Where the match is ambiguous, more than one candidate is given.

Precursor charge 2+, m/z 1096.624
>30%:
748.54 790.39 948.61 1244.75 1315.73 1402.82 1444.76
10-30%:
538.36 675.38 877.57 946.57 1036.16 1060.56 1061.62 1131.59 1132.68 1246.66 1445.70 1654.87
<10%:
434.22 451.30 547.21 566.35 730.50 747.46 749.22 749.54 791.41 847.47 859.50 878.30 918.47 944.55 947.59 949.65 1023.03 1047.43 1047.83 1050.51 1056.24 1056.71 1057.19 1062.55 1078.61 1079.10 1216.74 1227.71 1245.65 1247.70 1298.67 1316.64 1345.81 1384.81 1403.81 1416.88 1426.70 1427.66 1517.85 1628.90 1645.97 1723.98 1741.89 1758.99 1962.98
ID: (tmtpro)-ELQDGVNALAEPLSK(tmtpro), probability 99%
Modifications: a TMTpro tag on the N-terminus and a TMTpro tag on K15
Molecular formula: C84[13C]14H164N20[15N]4O31
Calculated monoisotopic mass: 2191.2345 Da
Matched intensity: 91%
Protein: Ferrous iron transport periplasmic protein EfeO, contains peptidase-M75 domain and (Frequently) cupredoxin-like domain (KY5_2273, A0A291Q6D4)
Residues: 368-382
Annotation: 451.30 (y1), 538.36 (y2), 748.54 (y4), 877.57 (y5), 948.61 (y6), 1061.62 (y7), 1132.68 (y8), 1246.66 (y9), 1345.81 (y10), 1402.82 (y11), 1517.85 (y12), 1645.97 (y13), 1758.99 (y14), 434.22 (b1), 547.21 (b2), 675.38 (b3), 790.39 (b4), 847.47 (b5), 946.57 (b6), 1060.56 (b7), 1131.59 (b8), 1244.75 (b9), 1315.73 (b10), 1444.76 (b11), 1654.87 (b13), 1741.89 (b14), 730.50 (y4-H2O), 859.50 (y5-H2O), 1384.81 (y11-H2O), 1628.90 (y13-NH3), 1227.71 (b9-NH3), 1298.67 (b10-NH3), 1426.70 (b11-H2O), 1427.66 (b11-NH3), 1723.98 (b14-H2O), 918.47 (a6), 1216.74 (a9), 791.41 (b4+i), 947.59 (b6+i), 949.65 (y6+i), 1062.55 (y7+i), 1245.65 (b9+i), 1247.70 (y9+i), 1316.64 (b10+i), 1403.81 (y11+i), 1445.70 (b11+i)

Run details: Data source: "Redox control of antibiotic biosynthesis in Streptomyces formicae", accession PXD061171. The sample comes from Streptomyces formicae. Sample conditions: material: whole-cell biomass; medium: SFM agar; time: 5 days growth. The digest was prepared with trypsin. Note that the data were acquired on Orbitrap Eclipse with CID fragmentation. Fragment masses are of low resolution, good to about 0.5 m/z.